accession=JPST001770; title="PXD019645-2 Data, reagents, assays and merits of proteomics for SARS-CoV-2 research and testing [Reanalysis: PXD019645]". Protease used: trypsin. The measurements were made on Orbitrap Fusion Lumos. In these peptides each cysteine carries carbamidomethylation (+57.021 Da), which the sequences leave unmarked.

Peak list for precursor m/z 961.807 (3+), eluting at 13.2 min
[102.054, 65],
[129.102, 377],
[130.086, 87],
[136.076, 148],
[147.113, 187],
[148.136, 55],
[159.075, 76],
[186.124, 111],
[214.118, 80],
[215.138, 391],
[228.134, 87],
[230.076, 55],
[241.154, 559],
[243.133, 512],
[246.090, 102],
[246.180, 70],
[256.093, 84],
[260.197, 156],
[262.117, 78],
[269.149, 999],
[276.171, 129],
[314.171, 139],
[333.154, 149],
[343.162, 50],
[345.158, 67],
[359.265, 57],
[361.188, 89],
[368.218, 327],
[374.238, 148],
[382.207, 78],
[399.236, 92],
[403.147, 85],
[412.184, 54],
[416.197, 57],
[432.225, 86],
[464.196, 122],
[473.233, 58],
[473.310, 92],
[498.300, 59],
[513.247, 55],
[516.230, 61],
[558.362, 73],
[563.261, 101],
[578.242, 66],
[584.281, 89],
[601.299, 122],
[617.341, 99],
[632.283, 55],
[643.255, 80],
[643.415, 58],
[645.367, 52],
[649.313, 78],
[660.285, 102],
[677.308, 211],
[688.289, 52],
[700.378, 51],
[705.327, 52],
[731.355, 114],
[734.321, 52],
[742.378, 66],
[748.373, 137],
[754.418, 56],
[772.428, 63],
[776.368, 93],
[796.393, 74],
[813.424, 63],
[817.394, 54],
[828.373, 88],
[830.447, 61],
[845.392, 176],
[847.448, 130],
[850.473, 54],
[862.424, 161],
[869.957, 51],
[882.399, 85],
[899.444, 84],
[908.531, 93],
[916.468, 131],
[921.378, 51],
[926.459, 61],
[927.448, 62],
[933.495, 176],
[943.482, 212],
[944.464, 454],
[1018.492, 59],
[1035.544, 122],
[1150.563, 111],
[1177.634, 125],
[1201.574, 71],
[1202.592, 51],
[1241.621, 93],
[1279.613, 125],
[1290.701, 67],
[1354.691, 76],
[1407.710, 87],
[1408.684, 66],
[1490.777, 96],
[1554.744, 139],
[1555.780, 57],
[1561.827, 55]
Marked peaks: [(147.113, "y1 +K"), (246.180, "y2 +V"), (374.238, "y4 +GA"), (473.310, "y5 +V"), (643.415, "y7 +AV"), (908.531, "y9 +HQ"), (1241.621, "y12 +GM[+15.9949]E"), (1354.691, "y13 +L"), (742.378, "y14 2+ +E"), (813.424, "y16 2+ +AA"), (869.957, "y17 2+ +L"), (243.133, "b2 +LE"), (314.171, "b3 +A"), (516.230, "b5 +SD"), (129.102, "y1-H2O"), (130.086, "y1-NH3"), (1177.634, "y12-CH4SO"), (1561.827, "y16-CH4SO"), (215.138, "a2"), (102.054, "Imm-E")]
First choice: LEASDGGLDSAELAAELGM[+15.9949]EHQAVVGAVK
ID confidence: firm, 99%
PTMs: oxidation on M19
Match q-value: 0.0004
Order taken from the database: L1-E2, S4-D5, G6-E12, G18-E20, H21-Q22, A23-V24, G26-A27